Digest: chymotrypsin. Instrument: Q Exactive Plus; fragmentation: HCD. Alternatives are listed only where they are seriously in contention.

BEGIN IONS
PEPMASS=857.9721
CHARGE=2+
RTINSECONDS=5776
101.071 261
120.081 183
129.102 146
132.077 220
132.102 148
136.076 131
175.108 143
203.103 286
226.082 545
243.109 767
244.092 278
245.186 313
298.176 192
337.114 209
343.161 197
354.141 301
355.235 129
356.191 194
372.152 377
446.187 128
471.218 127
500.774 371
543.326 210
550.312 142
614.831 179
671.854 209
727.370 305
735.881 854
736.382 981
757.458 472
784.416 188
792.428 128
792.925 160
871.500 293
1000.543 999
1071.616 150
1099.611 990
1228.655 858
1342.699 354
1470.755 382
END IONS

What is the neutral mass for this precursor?
Applying (m/z − 1.00728) × 2 yields 1713.930 Da.

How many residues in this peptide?
15 residues.

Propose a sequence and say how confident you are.
TTIARTINEVENQIL
Match confidence: 0.99

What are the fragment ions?
y1 +L = 132.102, y2 +I = 245.186, b2 +TT = 203.103, b5 +IAR = 543.326, b7 +TI = 757.458, b8 +N = 871.500, b9 +E = 1000.543, b9++ = 500.774, b10 +V = 1099.611, b10++ = 550.312, b11 +E = 1228.655, b11++ = 614.831, b12 +N = 1342.699, b12++ = 671.854, b13 +Q = 1470.755, b13++ = 735.881, b14++ +I = 792.428, y3-H2O = 355.235, b3-H2O = 298.176, b13-NH3++ = 727.370, a2 = 175.108, a10 = 1071.616, internal NE-H2O = 226.082, internal NQ = 243.109, internal NE = 244.092, internal NEV = 343.161, internal ENQ-H2O = 354.141, internal NQI = 356.191, internal ENQ = 372.152, internal VENQ = 471.218, Imm-Q = 101.071, b13++ isotope = 736.382, b14++ isotope = 792.925

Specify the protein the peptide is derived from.
Alpha-actinin-1 (ACTN1, P12814), residues 722 to 736 (other genes whose proteins hold it: 1).

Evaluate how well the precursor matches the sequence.
Calc. m/z 857.9703, error +2.1 ppm.

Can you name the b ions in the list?
b2, b5, b7, b8, b9, b10, b11, b12, b13 and b14.